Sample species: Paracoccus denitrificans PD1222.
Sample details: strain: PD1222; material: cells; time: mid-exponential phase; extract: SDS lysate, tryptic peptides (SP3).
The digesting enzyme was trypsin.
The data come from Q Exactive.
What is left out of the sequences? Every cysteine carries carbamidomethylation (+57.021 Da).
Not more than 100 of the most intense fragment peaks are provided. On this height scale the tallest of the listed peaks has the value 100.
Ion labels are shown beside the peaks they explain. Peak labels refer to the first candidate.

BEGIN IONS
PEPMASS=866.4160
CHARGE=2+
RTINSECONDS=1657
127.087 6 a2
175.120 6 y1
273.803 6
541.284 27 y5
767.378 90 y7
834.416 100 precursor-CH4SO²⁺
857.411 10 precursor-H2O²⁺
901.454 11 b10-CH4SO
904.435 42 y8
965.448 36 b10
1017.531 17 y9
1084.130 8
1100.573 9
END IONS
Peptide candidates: {"GPEGGVAM[Oxidation]LHPEHAGTR": "probable"}
PTMs: oxidation on M8 | Molecular formula: C72H114N24O24S | Calculated mass: 1730.8159 Da | Error: +0.9 ppm | Share of listed intensity explained: 94% | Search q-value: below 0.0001 | Protein match: Acylneuraminate cytidylyltransferase (Pden_0087, A1AY60) | Location: 150-166 | Observed mass: 1730.817 Da | Order not fixed by the main ion series: G1-M8, P11-E12, H13-T16